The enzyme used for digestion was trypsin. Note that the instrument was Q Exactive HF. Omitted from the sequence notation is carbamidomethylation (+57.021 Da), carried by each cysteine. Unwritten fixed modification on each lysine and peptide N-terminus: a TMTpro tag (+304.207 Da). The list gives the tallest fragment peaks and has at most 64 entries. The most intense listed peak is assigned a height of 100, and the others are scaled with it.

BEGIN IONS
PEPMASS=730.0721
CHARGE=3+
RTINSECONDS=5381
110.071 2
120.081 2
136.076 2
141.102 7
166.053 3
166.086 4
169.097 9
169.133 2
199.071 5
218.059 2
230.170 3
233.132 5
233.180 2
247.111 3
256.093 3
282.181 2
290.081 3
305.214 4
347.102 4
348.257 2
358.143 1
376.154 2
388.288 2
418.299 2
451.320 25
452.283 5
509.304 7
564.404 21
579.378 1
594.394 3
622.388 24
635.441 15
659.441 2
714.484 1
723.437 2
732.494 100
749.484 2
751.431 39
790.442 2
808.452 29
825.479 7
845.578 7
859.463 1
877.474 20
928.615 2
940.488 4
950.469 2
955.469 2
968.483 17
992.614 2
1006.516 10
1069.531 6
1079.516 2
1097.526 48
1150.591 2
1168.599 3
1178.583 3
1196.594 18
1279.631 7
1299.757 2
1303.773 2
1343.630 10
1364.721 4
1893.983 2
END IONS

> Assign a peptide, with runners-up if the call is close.
FGLEGCEVM(+15.99)IPALK (0.99)

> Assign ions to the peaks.
732.494 (y4); 1097.526 (b7); 751.431 (b4); 808.452 (b5); 451.320 (y1); 622.388 (b3); 564.404 (y2); 1196.594 (b8); 968.483 (b6); 635.441 (y3); 1343.630 (b9); 169.097 (internal PA); 141.102 (internal PA-CO); 1279.631 (b9-CH4SO); 509.304 (b2); 845.578 (y5); 1069.531 (a7); 452.283 (b1); 347.102 (internal EGC); 305.214 (cleaved tag); 940.488 (a6); 290.081 (internal CE); 594.394 (a3); 1168.599 (a8); 247.111 (internal VM(+15.99)); 1178.583 (b8-H2O); 1079.516 (b7-H2O); 218.059 (internal GC); 992.614 (y6); 928.615 (y6-CH4SO); 790.442 (b5-H2O); 282.181 (internal IPA); 723.437 (a4); 120.081 (imm. F); 950.469 (b6-H2O); 376.154 (internal EVM(+15.99)); 714.484 (y4-H2O); 358.143 (internal EVM(+15.99)-H2O)

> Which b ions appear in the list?
b1, b2, b3, b4, b5, b6, b7, b8 and b9.

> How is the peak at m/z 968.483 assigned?
The ion observed at m/z 968.483 is b6. It represents the first 6 residues (FGLEGC), charge 1+.

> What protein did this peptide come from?
2-oxoglutarate dehydrogenase-like, mitochondrial (Ogdhl, D3ZQD3), residues 265 to 278.